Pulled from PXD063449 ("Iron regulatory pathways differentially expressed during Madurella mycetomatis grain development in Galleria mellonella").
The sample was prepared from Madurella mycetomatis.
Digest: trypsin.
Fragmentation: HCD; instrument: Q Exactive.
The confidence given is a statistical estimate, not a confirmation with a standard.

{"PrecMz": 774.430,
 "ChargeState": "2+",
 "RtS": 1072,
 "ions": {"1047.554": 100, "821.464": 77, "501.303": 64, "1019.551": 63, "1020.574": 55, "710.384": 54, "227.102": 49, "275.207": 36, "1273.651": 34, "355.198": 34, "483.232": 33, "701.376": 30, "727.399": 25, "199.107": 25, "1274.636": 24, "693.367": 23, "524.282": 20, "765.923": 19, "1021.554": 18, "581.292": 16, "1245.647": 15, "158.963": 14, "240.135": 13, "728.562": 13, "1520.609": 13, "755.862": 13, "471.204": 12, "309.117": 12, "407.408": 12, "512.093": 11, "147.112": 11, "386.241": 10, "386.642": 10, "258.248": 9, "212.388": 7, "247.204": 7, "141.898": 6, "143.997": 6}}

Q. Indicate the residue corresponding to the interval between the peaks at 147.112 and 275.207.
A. With a residue mass of 128.095, lysine (K) matches the gap of 128.095.

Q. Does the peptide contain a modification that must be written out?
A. Yes - cyclisation to pyroglutamate on the N-terminus.

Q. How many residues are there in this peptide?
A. It has 13 residues.

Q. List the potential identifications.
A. [Gln->pyro-Glu]-QSQRPLKPEPEKK
Confidence: firm

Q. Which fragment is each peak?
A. 147.112 y1 | 199.107 internal PE-CO | 227.102 internal PE | 275.207 y2 | 309.117 b3-H2O | 355.198 y6-H2O^2 | 386.241 y3-H2O | 483.232 b4 | 501.303 y4 | 524.282 b9^2 | 581.292 internal PEPEK | 693.367 b6 | 701.376 b12^2 | 727.399 y6 | 765.923 prec-NH3^2 | 821.464 b7 | 1047.554 b9 | 1273.651 b11

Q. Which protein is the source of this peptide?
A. Ribosomal eL28/Mak16 domain-containing protein (MMYC01_208763, A0A175VNZ2), residues 124 to 136.

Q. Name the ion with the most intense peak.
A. m/z 1047.554 represents b9, namely the first 9 residues (QSQRPLKPE), charge 1+.